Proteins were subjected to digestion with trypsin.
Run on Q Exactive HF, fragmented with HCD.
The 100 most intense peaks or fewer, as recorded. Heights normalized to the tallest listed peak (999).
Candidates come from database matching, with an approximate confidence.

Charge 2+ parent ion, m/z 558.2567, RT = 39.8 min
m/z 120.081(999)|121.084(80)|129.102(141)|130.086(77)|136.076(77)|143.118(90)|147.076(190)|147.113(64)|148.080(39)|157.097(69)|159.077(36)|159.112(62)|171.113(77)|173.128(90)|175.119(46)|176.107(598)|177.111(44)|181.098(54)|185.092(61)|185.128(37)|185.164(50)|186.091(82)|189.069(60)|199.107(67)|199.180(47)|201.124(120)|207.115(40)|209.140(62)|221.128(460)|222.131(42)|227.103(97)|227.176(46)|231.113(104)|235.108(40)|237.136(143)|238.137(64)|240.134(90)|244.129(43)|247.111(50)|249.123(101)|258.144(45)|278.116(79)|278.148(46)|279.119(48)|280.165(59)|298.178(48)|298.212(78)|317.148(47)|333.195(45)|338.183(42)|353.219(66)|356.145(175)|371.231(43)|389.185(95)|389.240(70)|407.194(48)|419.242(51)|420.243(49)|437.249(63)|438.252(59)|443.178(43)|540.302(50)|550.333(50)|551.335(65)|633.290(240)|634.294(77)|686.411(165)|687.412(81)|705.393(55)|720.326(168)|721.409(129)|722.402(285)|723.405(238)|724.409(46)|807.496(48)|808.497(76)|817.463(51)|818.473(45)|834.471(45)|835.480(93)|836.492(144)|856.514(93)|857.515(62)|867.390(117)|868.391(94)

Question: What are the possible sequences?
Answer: FTFSPEEMK, confident

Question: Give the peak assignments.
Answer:
* 120.081 = imm. F
* 221.128 = a2
* 633.290 = y5
* 356.145 = int PEE
* 720.326 = y6
* 129.102 = y1-18
* 867.390 = y7
* 231.113 = b2-18
* 249.123 = b2
* 389.185 = y3-18
* 868.391 = y7+i
* 121.084 = imm. F+i
* 130.086 = y1-17
* 634.294 = y5+i
* 147.113 = y1
* 407.194 = y3
* 317.148 = y5(2+)
* 443.178 = int SPEE
* 222.131 = a2+i

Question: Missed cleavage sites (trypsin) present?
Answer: The peptide contains none.

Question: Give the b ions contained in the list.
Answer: b2.

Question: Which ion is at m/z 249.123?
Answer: That peak, m/z 249.123, is b2: the first 2 residues (FT), charge 1+.